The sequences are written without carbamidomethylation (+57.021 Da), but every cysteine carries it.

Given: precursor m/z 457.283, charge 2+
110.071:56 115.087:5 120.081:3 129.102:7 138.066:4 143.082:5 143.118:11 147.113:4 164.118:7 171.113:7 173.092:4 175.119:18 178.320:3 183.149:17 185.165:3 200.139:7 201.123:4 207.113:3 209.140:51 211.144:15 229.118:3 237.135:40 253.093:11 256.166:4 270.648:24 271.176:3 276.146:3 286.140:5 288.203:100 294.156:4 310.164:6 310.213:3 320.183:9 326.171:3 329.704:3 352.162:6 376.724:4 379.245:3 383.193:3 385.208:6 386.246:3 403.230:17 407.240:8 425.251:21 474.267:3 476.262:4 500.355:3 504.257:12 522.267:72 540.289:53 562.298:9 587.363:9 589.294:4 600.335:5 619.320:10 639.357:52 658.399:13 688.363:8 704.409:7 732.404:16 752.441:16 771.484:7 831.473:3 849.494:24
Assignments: 175.12 y1 +R; 587.36 y5; 658.40 y6 +A; 329.70 y6²⁺; 771.48 y7 +L; 386.25 y7²⁺; 143.08 b1 +[+43.0058]-V; 256.17 b2 +L; 115.09 a1
Assignment: [+43.0058]-VLAGLNKR
Estimated probability: 40%
Runners-up: none in contention

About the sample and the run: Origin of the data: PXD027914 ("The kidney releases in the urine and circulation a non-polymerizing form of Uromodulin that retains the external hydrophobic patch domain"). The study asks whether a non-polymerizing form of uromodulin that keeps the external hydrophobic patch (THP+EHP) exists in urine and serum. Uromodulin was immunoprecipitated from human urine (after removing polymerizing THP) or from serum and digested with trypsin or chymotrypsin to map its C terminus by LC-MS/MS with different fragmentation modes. Conditions of this sample: organism: Homo sapiens; method: Orbitrap Fusion Lumos, trypsin digest, EThcD. Protease for the digest: trypsin. Fragmentation technique: HCD.